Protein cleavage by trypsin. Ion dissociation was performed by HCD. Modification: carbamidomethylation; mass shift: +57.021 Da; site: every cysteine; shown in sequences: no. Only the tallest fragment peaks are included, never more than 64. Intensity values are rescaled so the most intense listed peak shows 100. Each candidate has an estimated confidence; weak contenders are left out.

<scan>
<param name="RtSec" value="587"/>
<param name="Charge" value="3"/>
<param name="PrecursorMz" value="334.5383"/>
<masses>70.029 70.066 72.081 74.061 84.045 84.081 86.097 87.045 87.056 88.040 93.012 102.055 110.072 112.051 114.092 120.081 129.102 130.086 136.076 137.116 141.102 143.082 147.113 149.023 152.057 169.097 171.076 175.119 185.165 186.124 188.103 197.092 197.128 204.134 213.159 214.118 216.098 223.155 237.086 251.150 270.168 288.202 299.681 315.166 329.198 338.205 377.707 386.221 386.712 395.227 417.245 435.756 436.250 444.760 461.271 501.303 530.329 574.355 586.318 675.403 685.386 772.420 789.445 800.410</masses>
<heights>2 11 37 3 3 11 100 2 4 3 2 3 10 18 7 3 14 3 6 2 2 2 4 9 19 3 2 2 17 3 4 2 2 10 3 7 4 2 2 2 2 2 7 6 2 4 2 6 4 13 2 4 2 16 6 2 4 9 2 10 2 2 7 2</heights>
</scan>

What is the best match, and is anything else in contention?
LVNTLKEGK 0.99

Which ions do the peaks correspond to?
72.081  imm(V)
74.061  y1(2+)
84.045  imm(E-H2O)
84.081  imm(K-NH3)
86.097  imm(L/I)
87.056  imm(N)
102.055  imm(E)
129.102  y1-H2O
130.086  y1-NH3
147.113  y1
185.165  a2
186.124  y2-H2O
188.103  int NT-CO
204.134  y2
213.159  b2
214.118  int VN
216.098  int NT
315.166  y3-H2O
329.198  y6-H2O(2+)
338.205  y6(2+)
386.221  y7-H2O(2+)
386.712  y7-NH3(2+)
395.227  y7(2+)
435.756  y8-H2O(2+)
436.250  y8-NH3(2+)
444.760  y8(2+)
461.271  y4
501.303  parent(2+)
574.355  y5
675.403  y6
772.420  y7-NH3
789.445  y7

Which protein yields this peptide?
Tyrosine-protein kinase JAK1 (JAK1, P23458), residues 1104 to 1112.